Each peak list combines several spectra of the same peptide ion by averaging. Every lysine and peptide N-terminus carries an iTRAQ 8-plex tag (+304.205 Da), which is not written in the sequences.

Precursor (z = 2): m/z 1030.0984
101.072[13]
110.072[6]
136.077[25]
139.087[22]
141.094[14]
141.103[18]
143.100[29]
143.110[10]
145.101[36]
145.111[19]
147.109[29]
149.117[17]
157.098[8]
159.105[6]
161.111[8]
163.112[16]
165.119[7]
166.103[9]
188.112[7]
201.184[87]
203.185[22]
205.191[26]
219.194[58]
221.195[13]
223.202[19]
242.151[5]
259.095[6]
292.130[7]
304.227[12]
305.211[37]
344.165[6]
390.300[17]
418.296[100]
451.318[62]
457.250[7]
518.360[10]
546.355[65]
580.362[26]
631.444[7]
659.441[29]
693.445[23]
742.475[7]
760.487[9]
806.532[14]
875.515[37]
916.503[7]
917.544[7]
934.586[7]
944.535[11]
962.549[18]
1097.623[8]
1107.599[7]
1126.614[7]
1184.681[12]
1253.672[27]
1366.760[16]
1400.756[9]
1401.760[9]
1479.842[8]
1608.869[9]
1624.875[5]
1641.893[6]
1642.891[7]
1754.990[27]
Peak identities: y1 +K = 451.318; y2 +E = 580.362; y3 +L = 693.445; y4 +L = 806.532; y5 +Q = 934.586; y7 +SY = 1184.681; y9 +TD = 1400.756; y11 +QL = 1641.893; b1 +L = 418.296; b2 +Q = 546.355; b3 +L = 659.441; b4 +T = 760.487; b5 +D = 875.515; b6 +S = 962.549; b8 +YQ = 1253.672; b9 +L = 1366.760; b10 +L = 1479.842; b11 +E = 1608.869; y11-NH3 = 1624.875; b4-H2O = 742.475; b6-H2O = 944.535; b7-H2O = 1107.599; a1 = 390.300; a2 = 518.360; a3 = 631.444; internal-QL = 242.151; internal-YQ = 292.130; imm. Q = 101.072; imm. Y = 136.077; cleaved tag = 305.211; y9 13C = 1401.760; y11 13C = 1642.891
Shortlist:
- LQLTDSYQLLEK: 99%
PTMs: only the fixed ones; Molecular formula: C79[13C]14H155N21[15N]2O28; Calculated monoisotopic mass: 2058.1822 Da; Source protein: Glucose-1-phosphatase (agp, P19926); Organism: Escherichia coli

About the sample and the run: Sample species: Escherichia coli. Frag. method: HCD.